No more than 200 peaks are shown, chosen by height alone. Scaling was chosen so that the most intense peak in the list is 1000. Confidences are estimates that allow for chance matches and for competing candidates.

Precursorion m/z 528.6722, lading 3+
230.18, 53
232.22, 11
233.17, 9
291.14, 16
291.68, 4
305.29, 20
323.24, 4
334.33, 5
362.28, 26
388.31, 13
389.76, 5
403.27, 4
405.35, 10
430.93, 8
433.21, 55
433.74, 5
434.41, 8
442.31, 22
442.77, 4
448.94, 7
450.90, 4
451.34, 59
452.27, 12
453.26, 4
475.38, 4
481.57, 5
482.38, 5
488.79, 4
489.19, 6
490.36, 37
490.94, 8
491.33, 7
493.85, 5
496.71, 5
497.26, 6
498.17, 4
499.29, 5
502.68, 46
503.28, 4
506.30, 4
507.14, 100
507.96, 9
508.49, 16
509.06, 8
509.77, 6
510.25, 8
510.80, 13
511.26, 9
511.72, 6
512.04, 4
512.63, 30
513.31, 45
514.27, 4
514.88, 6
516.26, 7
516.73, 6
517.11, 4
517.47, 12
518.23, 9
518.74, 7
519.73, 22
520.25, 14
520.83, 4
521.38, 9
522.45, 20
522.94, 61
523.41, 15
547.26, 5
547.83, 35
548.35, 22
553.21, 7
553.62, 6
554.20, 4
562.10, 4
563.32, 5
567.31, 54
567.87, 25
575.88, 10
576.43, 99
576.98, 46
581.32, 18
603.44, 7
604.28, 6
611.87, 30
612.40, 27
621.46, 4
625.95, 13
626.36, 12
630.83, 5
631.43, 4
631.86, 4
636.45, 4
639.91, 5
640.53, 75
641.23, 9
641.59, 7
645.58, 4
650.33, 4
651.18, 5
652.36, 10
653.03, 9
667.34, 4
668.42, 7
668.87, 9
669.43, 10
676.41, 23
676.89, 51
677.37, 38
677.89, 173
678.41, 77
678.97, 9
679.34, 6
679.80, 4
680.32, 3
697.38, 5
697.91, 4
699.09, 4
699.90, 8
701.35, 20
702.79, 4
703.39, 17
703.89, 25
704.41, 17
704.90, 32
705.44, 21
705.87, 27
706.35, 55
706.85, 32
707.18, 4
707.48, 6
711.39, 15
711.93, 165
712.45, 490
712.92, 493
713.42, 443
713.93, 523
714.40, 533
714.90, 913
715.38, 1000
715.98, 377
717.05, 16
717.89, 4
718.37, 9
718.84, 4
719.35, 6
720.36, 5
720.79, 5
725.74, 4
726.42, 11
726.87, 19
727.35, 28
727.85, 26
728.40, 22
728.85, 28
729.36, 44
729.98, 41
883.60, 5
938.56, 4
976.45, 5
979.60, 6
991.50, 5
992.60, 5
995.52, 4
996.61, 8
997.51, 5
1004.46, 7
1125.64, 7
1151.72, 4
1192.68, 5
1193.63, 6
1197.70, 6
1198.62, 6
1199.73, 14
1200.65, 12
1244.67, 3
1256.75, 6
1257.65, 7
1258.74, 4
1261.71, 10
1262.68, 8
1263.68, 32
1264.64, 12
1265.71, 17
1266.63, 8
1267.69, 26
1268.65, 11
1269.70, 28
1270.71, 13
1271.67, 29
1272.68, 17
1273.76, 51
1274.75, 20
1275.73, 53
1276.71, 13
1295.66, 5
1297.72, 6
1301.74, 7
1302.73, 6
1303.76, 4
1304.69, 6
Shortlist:
1. (+304.21)-GAGPNK(+304.21)K(+304.21) (very likely, 90%)
Molecular formula: C52[13C]21H125N13[15N]6O18; Precursor error: -1.8 ppm; Bonds covered: 5 of 6; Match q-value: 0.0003; Source protein: Spermatid perinuclear RNA-binding protein (STRBP, Q96SI9); Location: 554-560
Assigned peaks: 576.43 y5 2+; 451.34 y1; 490.36 b3; 547.83 y4 2+; 611.87 y6 2+; 362.28 b1; 442.31 y2 2+; 452.27 y1 iso1

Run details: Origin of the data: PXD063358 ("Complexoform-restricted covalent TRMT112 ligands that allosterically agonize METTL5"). Origin (species): Homo sapiens. The sample: strain: Ramos; material: cells; extract: streptavidin enrichment of probe-labelled proteins (protein-directed ABPP); method: TMT multiplex, MS3, Orbitrap; multiplexed conditions: DMSO or competitors FWG-1A, FWG-1B, FWG-2A, FWG-2B (50 µM, 3 h) followed by alkyne probes FWG-3A, FWG-3B, FWG-4A, FWG-4B (10 µM, 1 h); fraction: 09. Proteins were proteolysed with trypsin. The peptide ions were fragmented by CID. MS2 resolution: low (0.5 m/z tolerance).